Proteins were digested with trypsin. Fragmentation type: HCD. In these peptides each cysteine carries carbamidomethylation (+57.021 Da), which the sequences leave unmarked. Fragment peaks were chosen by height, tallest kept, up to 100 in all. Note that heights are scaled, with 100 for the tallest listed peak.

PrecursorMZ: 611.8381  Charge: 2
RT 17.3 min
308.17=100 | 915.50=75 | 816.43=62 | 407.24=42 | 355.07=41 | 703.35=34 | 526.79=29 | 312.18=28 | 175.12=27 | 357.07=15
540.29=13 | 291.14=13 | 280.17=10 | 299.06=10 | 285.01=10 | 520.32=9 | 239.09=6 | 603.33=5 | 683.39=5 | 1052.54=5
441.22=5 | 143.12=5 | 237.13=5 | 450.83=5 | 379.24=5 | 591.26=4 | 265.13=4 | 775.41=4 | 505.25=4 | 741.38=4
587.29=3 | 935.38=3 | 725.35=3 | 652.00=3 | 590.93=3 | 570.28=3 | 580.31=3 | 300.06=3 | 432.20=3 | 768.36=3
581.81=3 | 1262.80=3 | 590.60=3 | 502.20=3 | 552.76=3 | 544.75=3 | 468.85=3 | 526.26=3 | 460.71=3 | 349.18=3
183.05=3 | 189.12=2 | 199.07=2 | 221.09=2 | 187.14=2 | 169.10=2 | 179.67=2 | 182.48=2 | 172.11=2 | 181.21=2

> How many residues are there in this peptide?
Number of residues: 9.

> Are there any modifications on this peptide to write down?
Reportable modification: yes; acetylation on the N-terminus.

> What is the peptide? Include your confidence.
1) [+42.0106]-KHVLYVEHR - good

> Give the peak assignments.
175.12 y(1) | 312.18 y(2) | 441.22 y(3) | 540.29 y(4) | 703.35 y(5) | 816.43 y(6) | 915.50 y(7) | 526.79 y(8) 2+ | 308.17 b(2) | 407.24 b(3) | 520.32 b(4) | 683.39 b(5) | 291.14 b(2)-NH3 | 143.12 a(1) | 280.17 a(2) | 379.24 a(3) | 603.33 p-NH3 2+ | 237.13 int HV